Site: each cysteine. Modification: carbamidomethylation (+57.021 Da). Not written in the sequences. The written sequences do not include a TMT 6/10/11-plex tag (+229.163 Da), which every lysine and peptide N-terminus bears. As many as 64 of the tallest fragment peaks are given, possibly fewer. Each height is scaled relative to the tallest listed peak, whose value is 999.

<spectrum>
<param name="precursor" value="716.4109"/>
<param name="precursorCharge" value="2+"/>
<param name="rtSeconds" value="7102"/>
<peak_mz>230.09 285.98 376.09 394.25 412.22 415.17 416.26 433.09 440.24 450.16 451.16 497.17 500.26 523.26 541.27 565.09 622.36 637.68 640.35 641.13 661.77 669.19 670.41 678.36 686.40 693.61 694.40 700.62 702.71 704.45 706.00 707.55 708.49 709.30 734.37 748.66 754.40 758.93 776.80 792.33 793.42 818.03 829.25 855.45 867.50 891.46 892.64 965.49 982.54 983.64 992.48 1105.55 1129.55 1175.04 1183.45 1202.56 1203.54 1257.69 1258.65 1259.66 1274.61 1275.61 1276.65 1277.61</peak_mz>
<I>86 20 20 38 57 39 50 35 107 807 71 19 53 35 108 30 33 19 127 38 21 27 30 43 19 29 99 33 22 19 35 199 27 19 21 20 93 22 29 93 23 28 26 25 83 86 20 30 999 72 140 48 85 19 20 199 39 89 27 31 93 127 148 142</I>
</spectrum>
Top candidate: PLTVNLDFQR - 99%
Precursor mass error: -0.8 ppm
Observed mass: 1430.807 Da
Fragment matches:
412.22: a2
433.09: y3-NH3
440.24: b2
450.16: y3
451.16: y3 isotope
523.26: b3-H2O
541.27: b3
565.09: y4
622.36: b4-H2O
640.35: b4
678.36: y5
707.55: prec-H2O^2+
754.40: b5
792.33: y6
793.42: y6 isotope
867.50: b6
891.46: y7
892.64: y7 isotope
965.49: b7-NH3
982.54: b7
983.64: b7 isotope
992.48: y8
1105.55: y9
1129.55: b8
1257.69: b9
1258.65: b9 isotope

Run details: Material from Homo sapiens was analysed. Proteins were digested with trypsin. Mass spectrometer: Orbitrap Fusion. Fragmentation method: CID. Expect fragment mass errors of up to 0.5 m/z.